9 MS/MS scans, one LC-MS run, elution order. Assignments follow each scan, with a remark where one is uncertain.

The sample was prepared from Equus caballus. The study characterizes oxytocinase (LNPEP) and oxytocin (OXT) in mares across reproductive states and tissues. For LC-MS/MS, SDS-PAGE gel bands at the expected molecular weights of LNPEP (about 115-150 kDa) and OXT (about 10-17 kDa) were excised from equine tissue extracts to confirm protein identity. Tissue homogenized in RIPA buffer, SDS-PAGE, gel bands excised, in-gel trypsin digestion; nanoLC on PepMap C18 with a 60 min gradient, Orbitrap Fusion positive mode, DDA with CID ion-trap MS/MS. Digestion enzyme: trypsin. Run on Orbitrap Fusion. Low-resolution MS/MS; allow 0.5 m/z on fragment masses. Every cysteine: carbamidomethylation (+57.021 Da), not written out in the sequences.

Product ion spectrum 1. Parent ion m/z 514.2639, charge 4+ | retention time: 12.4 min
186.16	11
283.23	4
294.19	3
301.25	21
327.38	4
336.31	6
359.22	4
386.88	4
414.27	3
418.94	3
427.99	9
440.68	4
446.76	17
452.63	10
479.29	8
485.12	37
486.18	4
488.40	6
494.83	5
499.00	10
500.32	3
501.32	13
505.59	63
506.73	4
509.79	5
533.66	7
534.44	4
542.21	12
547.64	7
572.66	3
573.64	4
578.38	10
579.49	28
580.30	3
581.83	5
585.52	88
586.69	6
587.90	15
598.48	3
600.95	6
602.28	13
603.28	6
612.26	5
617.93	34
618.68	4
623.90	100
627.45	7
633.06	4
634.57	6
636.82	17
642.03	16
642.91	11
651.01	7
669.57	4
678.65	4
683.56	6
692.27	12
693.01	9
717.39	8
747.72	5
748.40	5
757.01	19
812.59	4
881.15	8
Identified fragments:
m/z 186.16: b2
m/z 283.23: b3-H2O
m/z 294.19: y2
m/z 301.25: b3
m/z 427.99: y7^2
m/z 446.76: b12^3
m/z 485.12: b13^3
m/z 494.83: b9^2
m/z 585.52: y15^3
m/z 587.90: b16^3
m/z 598.48: y10^2
m/z 600.95: b11^2
m/z 602.28: y5
m/z 603.28: y5 M+1
m/z 623.90: y16^3
m/z 636.82: b17^3
m/z 642.03: y11^2
m/z 669.57: b12^2
m/z 692.27: y12^2
m/z 717.39: y6
m/z 757.01: y13^2
m/z 881.15: b16^2
Peptide call: GKDLKETSEIVHN[Deamidated]GNHFK
Reliability: 0.85
Alternatives: GKDLKETSEIVHNGN[Deamidated]HFK (0.10)
Too few site-determining ions to place the modification firmly.
Backbone bonds with an ion: 12 of 17; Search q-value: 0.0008; Order not shown by the fragments: G1-K2, L4-K5, I10-V11, G14-H16

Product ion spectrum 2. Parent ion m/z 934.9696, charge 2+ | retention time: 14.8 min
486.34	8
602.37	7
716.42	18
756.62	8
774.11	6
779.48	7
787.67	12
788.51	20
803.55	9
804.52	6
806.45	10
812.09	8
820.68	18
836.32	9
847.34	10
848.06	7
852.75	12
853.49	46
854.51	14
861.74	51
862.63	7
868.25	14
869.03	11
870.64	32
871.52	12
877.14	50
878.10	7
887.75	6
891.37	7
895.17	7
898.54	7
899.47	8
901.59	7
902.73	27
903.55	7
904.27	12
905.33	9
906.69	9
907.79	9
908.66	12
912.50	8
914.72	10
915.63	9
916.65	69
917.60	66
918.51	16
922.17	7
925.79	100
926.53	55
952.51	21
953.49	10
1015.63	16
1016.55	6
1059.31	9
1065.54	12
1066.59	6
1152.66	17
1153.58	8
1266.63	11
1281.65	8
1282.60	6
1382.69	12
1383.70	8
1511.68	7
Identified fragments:
m/z 486.34: b4
m/z 602.37: y5
m/z 716.42: y6
m/z 756.62: y13^2
m/z 803.55: b7
m/z 804.52: b7 M+1
m/z 820.68: y14^2
m/z 853.49: y7
m/z 854.51: y7 M+1
m/z 861.74: b15^2
m/z 877.14: y15^2
m/z 898.54: b8-H2O
m/z 899.47: b8-NH3
m/z 916.65: b8
m/z 925.79: prec-H2O^2
m/z 952.51: y8
m/z 953.49: y8 M+1
m/z 1015.63: b9
m/z 1016.55: b9 M+1
m/z 1065.54: y9
m/z 1066.59: y9 M+1
m/z 1152.66: b10
m/z 1153.58: b10 M+1
m/z 1266.63: b11
m/z 1281.65: y11
m/z 1282.60: y11 M+1
m/z 1382.69: y12
m/z 1383.70: y12 M+1
m/z 1511.68: y13
Peptide call: DLKETSEIVHNGNHFK selected as M+1
Reliability: 0.99
Backbone bonds with an ion: 11 of 15; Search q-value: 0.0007; Order not shown by the fragments: S6-E7, G12-F15

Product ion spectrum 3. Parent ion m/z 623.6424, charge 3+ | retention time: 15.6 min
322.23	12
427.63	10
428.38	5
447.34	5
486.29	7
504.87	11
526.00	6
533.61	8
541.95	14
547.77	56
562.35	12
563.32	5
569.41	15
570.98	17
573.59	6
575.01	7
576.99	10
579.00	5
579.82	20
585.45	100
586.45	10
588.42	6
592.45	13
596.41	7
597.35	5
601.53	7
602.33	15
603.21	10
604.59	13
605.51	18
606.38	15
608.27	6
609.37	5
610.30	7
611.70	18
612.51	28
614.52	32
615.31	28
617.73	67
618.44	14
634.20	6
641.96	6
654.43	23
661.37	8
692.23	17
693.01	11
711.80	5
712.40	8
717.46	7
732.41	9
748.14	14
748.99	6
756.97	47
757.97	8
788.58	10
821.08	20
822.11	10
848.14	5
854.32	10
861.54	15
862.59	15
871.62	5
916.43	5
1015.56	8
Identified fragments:
m/z 486.29: b4
m/z 547.77: y14^3
m/z 576.99: b10^2
m/z 585.45: y15^3
m/z 602.33: y5
m/z 617.73: prec-H2O^3
m/z 641.96: y11^2
m/z 692.23: y12^2
m/z 717.46: y6
m/z 756.97: y13^2
m/z 788.58: b14^2
m/z 821.08: y14^2
m/z 854.32: y7
m/z 916.43: b8
m/z 1015.56: b9
Peptide call: DLKETSEIVHN[Deamidated]GNHFK
Reliability: 0.90
Alternatives: DLKETSEIVHNGN[Deamidated]HFK (0.05)
Too few site-determining ions to place the modification firmly.
Backbone bonds with an ion: 10 of 15; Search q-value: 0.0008; Order not shown by the fragments: S6-I8, G12-H14, F15-K16

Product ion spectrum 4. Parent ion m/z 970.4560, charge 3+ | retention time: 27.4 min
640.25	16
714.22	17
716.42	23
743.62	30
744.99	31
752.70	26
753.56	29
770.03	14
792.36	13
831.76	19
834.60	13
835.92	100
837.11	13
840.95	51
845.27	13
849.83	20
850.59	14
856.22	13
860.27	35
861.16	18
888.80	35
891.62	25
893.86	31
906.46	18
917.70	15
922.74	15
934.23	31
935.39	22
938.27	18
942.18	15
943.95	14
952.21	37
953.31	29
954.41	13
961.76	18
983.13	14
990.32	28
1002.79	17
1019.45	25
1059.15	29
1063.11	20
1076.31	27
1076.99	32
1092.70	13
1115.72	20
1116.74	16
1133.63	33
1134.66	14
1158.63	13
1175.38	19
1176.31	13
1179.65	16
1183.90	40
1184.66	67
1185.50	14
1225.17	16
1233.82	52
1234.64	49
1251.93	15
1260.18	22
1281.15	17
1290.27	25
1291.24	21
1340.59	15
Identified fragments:
m/z 792.36: y6
m/z 888.80: b16^2
m/z 891.62: y7
m/z 893.86: y23^3
m/z 983.13: y16^2
m/z 1019.45: y8
m/z 1059.15: b19^2
m/z 1076.31: y18^2
m/z 1133.63: y9
m/z 1134.66: y9 M+1
m/z 1179.65: b21^2
m/z 1183.90: y20^2
m/z 1233.82: y21^2
m/z 1290.27: y22^2
Peptide call: VMVIVTDGESHDNHQLNQVIQDCEK selected as M+1
Reliability: 0.98
Backbone bonds with an ion: 11 of 24; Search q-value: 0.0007; Order not shown by the fragments: V1-M2, T6-D7, G8-E9, S10-L16, I20-Q21, D22-K25

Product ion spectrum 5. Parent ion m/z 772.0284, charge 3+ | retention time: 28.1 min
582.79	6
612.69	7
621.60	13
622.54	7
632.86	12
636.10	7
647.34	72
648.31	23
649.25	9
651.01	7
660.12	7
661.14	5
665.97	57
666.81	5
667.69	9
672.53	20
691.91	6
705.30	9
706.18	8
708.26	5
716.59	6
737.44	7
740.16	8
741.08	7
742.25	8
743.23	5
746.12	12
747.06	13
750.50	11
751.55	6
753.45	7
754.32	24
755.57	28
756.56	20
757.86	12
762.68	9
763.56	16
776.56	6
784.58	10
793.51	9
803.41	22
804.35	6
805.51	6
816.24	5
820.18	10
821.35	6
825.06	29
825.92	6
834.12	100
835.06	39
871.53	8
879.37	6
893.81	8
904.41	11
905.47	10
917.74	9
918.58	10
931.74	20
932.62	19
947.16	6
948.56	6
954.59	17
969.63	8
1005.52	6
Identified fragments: none made
Peptide call: unassigned

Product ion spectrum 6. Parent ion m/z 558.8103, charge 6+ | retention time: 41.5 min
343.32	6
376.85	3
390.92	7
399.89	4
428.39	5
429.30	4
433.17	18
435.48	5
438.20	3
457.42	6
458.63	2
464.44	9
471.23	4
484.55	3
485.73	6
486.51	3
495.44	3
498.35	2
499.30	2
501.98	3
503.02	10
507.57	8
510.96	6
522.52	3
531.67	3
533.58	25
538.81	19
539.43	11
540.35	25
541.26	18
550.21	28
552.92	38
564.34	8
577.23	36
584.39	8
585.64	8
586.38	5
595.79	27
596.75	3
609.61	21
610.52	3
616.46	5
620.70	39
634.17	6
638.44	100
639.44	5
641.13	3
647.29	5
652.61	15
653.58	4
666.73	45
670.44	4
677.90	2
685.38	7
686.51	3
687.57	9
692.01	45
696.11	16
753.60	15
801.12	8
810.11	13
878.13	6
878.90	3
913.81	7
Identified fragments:
m/z 471.23: b5
m/z 538.81: y9^2
m/z 540.35: b16^3
m/z 577.23: y16^3
m/z 584.39: b6
m/z 638.44: b13^2
m/z 652.61: y11^2
m/z 685.38: b7
m/z 686.51: b7 M+1
m/z 696.11: b14^2 or y12^2
m/z 753.60: b15^2
m/z 810.11: b16^2
Peptide call: KVGDALTLAVGHLDDLPGALSNLSDLHAHKLR selected as M+1
Reliability: 0.98
Backbone bonds with an ion: 8 of 31; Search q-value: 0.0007; Order not shown by the fragments: K1-A5, L8-L13, P17-S21, N22-L23, S24-R32

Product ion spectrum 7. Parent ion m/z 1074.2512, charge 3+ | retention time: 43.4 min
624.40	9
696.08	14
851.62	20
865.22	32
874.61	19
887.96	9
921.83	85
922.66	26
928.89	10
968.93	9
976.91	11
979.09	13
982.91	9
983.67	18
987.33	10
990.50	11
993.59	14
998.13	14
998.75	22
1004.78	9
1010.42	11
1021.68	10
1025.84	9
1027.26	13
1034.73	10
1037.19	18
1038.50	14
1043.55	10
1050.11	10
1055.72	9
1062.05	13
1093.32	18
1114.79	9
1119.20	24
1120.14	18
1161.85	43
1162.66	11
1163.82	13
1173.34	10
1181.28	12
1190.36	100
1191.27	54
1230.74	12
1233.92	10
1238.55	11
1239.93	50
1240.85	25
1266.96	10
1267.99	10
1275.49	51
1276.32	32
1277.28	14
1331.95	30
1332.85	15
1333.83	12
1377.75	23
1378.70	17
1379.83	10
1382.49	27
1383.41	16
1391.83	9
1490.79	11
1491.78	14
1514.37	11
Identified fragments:
m/z 624.40: y5
m/z 696.08: y12^2
m/z 865.22: y16^2
m/z 874.61: y7
m/z 921.83: y17^2
m/z 979.09: y18^2
m/z 1034.73: b11 or y30-H2O^3
m/z 1093.32: y20^2
m/z 1161.85: y21^2
m/z 1173.34: b24^2
m/z 1190.36: y22^2
m/z 1239.93: y23^2
m/z 1275.49: y24^2
m/z 1331.95: y25^2
m/z 1377.75: b14
m/z 1378.70: b14 M+1
m/z 1382.49: y26^2
m/z 1490.79: b15
Peptide call: VGDALTLAVGHLDDLPGALSNLSDLHAHKLR selected as M+2
Reliability: 0.90
Backbone bonds with an ion: 13 of 30; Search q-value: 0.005; Order not shown by the fragments: V1-L5, L12-D13, P16-L19, S20-D24, L25-H26, A27-R31

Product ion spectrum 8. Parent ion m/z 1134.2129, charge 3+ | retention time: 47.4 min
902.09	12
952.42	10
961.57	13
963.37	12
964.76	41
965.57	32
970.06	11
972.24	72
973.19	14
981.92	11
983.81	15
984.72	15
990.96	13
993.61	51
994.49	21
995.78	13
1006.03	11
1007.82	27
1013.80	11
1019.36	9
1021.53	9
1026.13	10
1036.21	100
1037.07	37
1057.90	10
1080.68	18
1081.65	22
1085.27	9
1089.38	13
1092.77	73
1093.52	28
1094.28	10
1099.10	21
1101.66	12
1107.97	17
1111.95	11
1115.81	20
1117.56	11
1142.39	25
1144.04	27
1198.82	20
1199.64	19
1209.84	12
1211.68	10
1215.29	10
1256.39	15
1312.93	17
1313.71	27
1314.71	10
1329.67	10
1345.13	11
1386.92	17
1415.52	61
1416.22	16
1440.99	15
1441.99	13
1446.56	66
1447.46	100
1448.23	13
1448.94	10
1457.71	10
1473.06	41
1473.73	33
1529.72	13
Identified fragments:
m/z 952.42: y8
m/z 972.24: y18^2
m/z 1007.82: y19^2
m/z 1036.21: y20^2
m/z 1092.77: y21^2
m/z 1117.56: b10
m/z 1142.39: y22^2
m/z 1198.82: y23^2
m/z 1256.39: y24^2
m/z 1329.67: b12
m/z 1415.52: y27^2
m/z 1457.71: b14
m/z 1473.06: y28^2
Peptide call: DLNLDGFNDIVIGAPLEDDHGGAVYIYHGSGR selected as M+1
Reliability: 0.90
Backbone bonds with an ion: 10 of 31; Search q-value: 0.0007; Order not shown by the fragments: D1-L4, G6-N8, P15-V24, Y25-R32

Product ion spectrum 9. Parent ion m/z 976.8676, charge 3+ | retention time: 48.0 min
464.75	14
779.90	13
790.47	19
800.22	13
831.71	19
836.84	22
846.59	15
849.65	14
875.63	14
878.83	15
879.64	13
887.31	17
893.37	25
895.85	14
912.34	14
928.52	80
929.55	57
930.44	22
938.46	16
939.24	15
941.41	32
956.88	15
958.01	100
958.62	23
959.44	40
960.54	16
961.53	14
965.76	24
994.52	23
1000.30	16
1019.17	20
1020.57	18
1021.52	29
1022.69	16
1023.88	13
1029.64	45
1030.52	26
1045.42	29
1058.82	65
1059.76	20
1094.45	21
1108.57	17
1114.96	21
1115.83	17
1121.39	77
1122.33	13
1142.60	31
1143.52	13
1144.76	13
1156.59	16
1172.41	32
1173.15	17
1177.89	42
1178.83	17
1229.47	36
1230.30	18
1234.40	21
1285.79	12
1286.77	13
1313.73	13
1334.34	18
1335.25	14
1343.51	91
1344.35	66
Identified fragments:
m/z 928.52: y8
m/z 929.55: y8 M+1
m/z 965.76: y17^2
m/z 1000.30: b18^2
m/z 1029.64: y9
m/z 1030.52: y9 M+1
m/z 1058.82: y19^2
m/z 1094.45: b10-H2O
m/z 1114.96: y20^2
m/z 1142.60: y10
m/z 1143.52: y10 M+1
m/z 1172.41: y21^2
m/z 1229.47: y22^2
m/z 1285.79: y23^2
m/z 1343.51: y24^2
Peptide call: LKDINNIADDLLFEGLLTPEGTQIRK selected as M+2
Reliability: 0.80
Alternatives: LKDINN[Deamidated]IADDLLFEGLLTPEGTQIRK selected as M+1 (0.10); LKDIN[Deamidated]NIADDLLFEGLLTPEGTQIRK selected as M+1 (0.10)
The 1 Da shift has two readings: isotope or deamidation.